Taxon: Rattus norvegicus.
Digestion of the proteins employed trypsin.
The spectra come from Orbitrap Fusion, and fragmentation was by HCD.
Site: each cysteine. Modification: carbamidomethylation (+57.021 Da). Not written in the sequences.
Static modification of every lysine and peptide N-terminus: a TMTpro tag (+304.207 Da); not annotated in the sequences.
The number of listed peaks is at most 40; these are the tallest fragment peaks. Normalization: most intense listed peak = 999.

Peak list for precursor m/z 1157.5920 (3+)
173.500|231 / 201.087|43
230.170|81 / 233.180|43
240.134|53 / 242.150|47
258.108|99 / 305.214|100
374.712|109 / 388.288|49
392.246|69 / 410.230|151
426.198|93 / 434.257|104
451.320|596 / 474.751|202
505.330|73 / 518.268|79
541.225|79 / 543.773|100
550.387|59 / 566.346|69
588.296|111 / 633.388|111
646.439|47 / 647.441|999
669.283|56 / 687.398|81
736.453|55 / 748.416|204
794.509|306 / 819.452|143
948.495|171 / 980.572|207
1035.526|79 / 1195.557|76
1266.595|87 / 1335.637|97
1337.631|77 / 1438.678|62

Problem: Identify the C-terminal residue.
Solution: Lysine, K.

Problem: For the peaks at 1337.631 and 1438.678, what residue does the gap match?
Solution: The separation is 101.047, consistent with threonine (T) at residue mass 101.048.

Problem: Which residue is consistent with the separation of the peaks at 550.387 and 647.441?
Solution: A gap of 97.054 fits proline (P), residue mass 97.053.

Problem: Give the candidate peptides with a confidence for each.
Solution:
* SLQDAESCAATLQEPAAGEDQSLFPVK - 0.99

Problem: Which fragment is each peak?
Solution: 201.087 [internal AE] | 240.134 [internal PAA] | 242.150 [internal LQ] | 258.108 [internal QE] | 305.214 [whole tag] | 392.246 [b1+] | 426.198 [internal QEPA] | 451.320 [y1+] | 505.330 [b2+] | 541.225 [internal PAAGED] | 550.387 [y2+] | 633.388 [b3+] | 647.441 [y3+] | 748.416 [b4+] | 794.509 [y4+] | 819.452 [b5+] | 948.495 [b6+] | 1035.526 [b7+] | 1195.557 [b8+] | 1266.595 [b9+] | 1337.631 [b10+] | 1438.678 [b11+]

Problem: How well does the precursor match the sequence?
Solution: Theoretical m/z 1157.5917; mass error +0.3 ppm.

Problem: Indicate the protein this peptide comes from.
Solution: CRACD like (Cracdl, A0A8I6AQQ3), residues 851 to 877; number of other genes with the same peptide: 1.